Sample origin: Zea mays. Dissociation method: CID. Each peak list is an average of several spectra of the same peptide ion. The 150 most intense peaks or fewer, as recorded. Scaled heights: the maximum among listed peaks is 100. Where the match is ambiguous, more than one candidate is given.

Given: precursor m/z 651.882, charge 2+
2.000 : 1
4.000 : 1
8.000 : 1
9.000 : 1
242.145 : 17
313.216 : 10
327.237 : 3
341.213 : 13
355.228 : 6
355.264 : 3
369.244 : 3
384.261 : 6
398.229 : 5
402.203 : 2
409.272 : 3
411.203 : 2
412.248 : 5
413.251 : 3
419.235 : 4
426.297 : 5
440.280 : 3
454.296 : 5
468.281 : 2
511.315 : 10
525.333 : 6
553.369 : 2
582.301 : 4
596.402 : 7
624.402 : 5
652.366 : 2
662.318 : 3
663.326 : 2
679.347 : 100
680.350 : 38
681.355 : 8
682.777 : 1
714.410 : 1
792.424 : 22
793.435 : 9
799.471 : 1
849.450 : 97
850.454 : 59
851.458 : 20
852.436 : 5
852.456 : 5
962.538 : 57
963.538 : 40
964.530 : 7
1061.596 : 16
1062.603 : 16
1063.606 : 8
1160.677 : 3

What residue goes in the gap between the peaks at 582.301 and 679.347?
They sit 97.046 apart, and that matches proline (P) (residue mass 97.053).

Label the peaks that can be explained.
y5 = 679.35, y7 = 849.45, y7 isotope = 850.45, y8 = 962.54, y8 isotope = 963.54, y5 isotope = 680.35, y6 = 792.42, y7 2nd isotope = 851.46, b3 = 242.15, y9 = 1061.60, y9 isotope = 1062.60, b4 = 341.21, b6 = 511.32, a4 = 313.22, y6 isotope = 793.44, y5 2nd isotope = 681.36, y9 2nd isotope = 1063.61, y8 2nd isotope = 964.53, a7 = 596.40, b5 = 454.30, y7 3rd isotope = 852.46, b7 = 624.40, a5 = 426.30, y4 = 582.30, y3 = 419.24, y10 = 1160.68, y5-NH3 = 662.32, int VVLG = 369.24, y3-NH3 = 402.20, y5-NH3 isotope = 663.33

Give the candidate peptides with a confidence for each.
1. AAVVLGIPYFPR 0.99

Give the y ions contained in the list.
y3, y4, y5, y6, y7, y8, y9 and y10.

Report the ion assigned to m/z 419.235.
At m/z 419.235 the ion is y3, which denotes the last 3 residues (FPR), charge 1+.

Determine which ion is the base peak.
That peak, m/z 679.347, is y5: the last 5 residues (PYFPR), charge 1+.